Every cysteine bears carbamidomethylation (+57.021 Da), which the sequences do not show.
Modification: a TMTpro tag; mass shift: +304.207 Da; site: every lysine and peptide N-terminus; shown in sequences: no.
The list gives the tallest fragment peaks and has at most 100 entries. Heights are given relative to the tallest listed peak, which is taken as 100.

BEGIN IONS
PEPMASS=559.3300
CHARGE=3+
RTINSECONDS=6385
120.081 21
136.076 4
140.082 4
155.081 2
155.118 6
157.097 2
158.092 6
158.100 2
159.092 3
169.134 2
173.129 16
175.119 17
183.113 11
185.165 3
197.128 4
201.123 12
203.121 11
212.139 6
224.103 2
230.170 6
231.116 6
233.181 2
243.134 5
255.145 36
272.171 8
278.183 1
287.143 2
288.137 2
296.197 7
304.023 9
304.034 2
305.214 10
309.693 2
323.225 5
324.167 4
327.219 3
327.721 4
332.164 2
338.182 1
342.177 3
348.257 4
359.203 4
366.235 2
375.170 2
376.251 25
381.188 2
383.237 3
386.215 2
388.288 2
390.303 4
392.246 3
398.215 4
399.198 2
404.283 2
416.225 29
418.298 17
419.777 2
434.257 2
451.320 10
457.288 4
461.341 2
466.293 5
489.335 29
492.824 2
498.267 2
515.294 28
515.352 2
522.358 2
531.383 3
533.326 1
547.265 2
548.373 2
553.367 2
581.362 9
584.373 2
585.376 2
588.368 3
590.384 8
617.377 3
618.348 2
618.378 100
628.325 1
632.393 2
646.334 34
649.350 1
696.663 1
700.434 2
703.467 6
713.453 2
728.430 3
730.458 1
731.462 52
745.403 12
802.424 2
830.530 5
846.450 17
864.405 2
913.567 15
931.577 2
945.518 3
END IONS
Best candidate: ALELVTVMVGSPR
Posterior probability: 99%
Other contenders: none close
PTMs: only the fixed ones | Error: +1.1 ppm | Explained intensity: 71% | Cleavages seen: 12 of 12 | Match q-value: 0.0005 | Protein: Galactokinase (Galk1, A0A8I6ARU6) | Position in protein: 56-68
What each peak is:
175.119: y_1
272.171: y_2
359.203: y_3
416.225: y_4
515.294: y_5
646.334: y_6
745.403: y_7
846.450: y_8
945.518: y_9
376.251: b_1
489.335: b_2
618.378: b_3
731.462: b_4
830.530: b_5
931.577: b_6
158.092: y_1-NH3
255.145: y_2-NH3
342.177: y_3-NH3
398.215: y_4-H2O
399.198: y_4-NH3
498.267: y_5-NH3
628.325: y_6-H2O
713.453: b_4-H2O
913.567: b_6-H2O
348.257: a_1
461.341: a_2
590.384: a_3
703.467: a_4
157.097: internal VG
173.129: internal VT-CO
183.113: internal VT-H2O
201.123: internal VT
203.121: internal VM-CO
231.116: internal VM
243.134: internal LE
288.137: internal MVG
332.164: internal TVM
375.170: internal MVGS
305.214: tag ion

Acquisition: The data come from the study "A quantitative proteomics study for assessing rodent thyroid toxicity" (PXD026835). Biological source: Rattus norvegicus. Male Wistar rats were fed the direct thyroid toxicant propylthiouracil or the indirect toxicant phenytoin at two doses for 2 or 4 weeks, or 4 weeks plus 2 weeks recovery, with vehicle-diet controls, to study thyroid toxicity by multi-omics. Liver and thyroid proteomes were measured in TMTpro 16-plex mixes, each combining treatment groups, controls and a pooled reference. The runs here are the two fractions of one liver TMT mix. Sample conditions: strain: Wistar (RjHan:WI), male; material: liver; fraction: 1. Proteins were digested with trypsin. The peptide ions were fragmented by HCD; the mass spectrometer was Q Exactive HF.